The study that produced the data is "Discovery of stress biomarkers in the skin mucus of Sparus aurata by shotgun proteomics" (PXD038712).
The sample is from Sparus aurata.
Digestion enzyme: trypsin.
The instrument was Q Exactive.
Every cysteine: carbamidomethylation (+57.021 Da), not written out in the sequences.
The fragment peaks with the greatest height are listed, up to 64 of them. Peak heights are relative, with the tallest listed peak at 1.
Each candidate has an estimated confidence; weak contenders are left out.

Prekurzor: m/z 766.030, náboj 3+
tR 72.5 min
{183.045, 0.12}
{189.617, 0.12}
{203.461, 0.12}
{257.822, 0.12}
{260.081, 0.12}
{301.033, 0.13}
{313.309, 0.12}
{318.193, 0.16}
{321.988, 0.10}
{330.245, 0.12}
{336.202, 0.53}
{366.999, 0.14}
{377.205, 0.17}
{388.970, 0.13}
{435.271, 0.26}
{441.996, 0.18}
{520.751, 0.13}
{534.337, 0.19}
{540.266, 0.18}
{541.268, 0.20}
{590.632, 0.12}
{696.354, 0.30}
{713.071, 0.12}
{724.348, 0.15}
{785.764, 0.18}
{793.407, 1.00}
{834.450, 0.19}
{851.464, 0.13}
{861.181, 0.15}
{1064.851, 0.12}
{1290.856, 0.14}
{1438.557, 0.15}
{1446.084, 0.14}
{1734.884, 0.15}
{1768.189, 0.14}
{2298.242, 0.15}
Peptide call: VVHVVTSEMDNYEPGVYTEK
ID confidence: 90%
Modifications: none; Share of listed intensity explained: 44%; Backbone bonds with an ion: 9 of 19; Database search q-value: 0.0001; Protein: Catenin alpha-1 (ctnna1, A0A671TZE5); Protein positions: 620-639; Taxon: Sparus aurata
Fragment annotation:
318.193 b6^2
336.202 b3
377.205 y3
435.271 b4
534.337 b5
540.266 y4
696.354 y6
793.407 y7
851.464 b8